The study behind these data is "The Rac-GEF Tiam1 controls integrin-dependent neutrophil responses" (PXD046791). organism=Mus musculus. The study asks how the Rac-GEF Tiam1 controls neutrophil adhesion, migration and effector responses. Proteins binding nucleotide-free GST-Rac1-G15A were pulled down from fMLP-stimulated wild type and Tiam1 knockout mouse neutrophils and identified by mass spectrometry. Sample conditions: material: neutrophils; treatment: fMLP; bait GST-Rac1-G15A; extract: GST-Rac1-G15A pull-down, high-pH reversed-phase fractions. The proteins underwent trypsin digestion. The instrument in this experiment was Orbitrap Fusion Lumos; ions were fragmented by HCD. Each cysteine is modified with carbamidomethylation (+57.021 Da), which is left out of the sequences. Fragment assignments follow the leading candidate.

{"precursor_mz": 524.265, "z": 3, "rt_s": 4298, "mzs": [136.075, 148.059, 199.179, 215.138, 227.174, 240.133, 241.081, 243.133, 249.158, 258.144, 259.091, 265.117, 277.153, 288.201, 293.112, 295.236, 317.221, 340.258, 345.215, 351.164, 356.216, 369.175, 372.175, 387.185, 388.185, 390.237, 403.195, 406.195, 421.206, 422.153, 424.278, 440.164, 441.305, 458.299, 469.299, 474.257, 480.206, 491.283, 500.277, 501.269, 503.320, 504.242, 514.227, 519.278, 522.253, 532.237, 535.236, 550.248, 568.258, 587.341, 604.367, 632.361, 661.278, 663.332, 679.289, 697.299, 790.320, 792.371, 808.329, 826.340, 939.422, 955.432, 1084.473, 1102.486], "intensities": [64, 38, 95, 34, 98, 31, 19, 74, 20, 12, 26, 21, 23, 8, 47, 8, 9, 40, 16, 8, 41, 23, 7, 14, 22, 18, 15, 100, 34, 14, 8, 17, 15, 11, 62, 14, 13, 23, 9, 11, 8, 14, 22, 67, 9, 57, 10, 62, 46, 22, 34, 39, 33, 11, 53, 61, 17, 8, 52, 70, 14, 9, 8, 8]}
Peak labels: 148.059 -> y1, 440.164 -> y3, 568.258 -> y4, 697.299 -> y5, 826.340 -> y6, 939.422 -> y7, 1102.486 -> y8, 227.174 -> b2, 340.258 -> b3, 469.299 -> b4, 632.361 -> b5, 259.091 -> y2-H2O, 422.153 -> y3-H2O, 550.248 -> y4-H2O, 679.289 -> y5-H2O, 808.329 -> y6-H2O, 1084.473 -> y8-H2O, 199.179 -> a2, 441.305 -> a4, 604.367 -> a5, 215.138 -> internal-LE-CO, 240.133 -> internal-EK-H2O, 243.133 -> internal-LE, 249.158 -> internal-YL-CO, 258.144 -> internal-EK, 265.117 -> internal-EY-CO, 277.153 -> internal-YL, 293.112 -> internal-EY, 356.216 -> internal-LLE, 369.175 -> internal-EEK-H2O, 372.175 -> internal-LEE, 387.185 -> internal-EEK, 388.185 -> internal-LEY-H2O, 403.195 -> internal-EKY-H2O, 406.195 -> internal-LEY, 421.206 -> internal-EKY, 519.278 -> internal-LLEY, 535.236 -> internal-EYLE, 136.075 -> Y immonium
Candidate sequences:
* LLLEYLEEKYEE, probability 99%
Elemental formula: C73H111N13O25
Monoisotopic mass: 1569.7814 Da
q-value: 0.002
Source protein: Glutathione S-transferase class-mu 26 kDa isozyme (P08515)
Organism: Schistosoma japonicum
Residues whose order the peaks leave open: Y10-E11